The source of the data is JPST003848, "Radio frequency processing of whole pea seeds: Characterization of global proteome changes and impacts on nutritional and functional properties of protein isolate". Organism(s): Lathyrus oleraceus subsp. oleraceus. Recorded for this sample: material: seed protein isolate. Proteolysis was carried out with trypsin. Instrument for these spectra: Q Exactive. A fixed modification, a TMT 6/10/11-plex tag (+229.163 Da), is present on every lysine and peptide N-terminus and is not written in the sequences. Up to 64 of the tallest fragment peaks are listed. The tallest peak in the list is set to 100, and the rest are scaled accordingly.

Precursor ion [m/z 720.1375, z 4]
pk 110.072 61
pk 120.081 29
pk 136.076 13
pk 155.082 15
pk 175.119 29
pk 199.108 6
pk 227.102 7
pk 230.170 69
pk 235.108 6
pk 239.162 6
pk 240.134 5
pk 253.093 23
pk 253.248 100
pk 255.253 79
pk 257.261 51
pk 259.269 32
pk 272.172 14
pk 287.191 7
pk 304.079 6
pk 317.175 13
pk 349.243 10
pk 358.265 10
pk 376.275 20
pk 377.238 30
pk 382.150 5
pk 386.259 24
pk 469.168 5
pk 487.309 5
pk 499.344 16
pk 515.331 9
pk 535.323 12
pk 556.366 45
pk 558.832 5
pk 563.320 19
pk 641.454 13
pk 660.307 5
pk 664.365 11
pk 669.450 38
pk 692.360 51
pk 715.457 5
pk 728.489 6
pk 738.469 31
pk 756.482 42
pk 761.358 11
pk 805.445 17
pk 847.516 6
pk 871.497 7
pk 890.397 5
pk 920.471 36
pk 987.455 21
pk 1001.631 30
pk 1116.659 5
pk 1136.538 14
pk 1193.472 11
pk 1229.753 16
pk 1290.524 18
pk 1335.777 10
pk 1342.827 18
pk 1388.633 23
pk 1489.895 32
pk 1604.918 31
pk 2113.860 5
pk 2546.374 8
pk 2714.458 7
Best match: FWELDTDHDFLIDKENLIR (confidence 99%)
Molecular formula: C127[13C]8H203N29[15N]2O38 | Bond coverage: 14 of 18 | Order taken from the database: T6-D7, K14-E15, N16-I18
Marked peaks: y1 +R at 175.119; y4 +NLI at 515.331; y6 +KE at 1001.631; y7 +D at 1116.659; y7++ at 558.832; y8 +I at 1229.753; y9 +L at 1342.827; y10 +F at 1489.895; y11 +D at 1604.918; y12++ +H at 871.497; b1 +F at 377.238; b2 +W at 563.320; b3 +E at 692.360; b4 +L at 805.445; b5 +D at 920.471; b7 +TD at 1136.538; b9 +HD at 1388.633; a1 at 349.243; a2 at 535.323; a3 at 664.365; internal DTDH at 469.168; imm. H at 110.072; imm. F at 120.081; cleaved tag at 230.170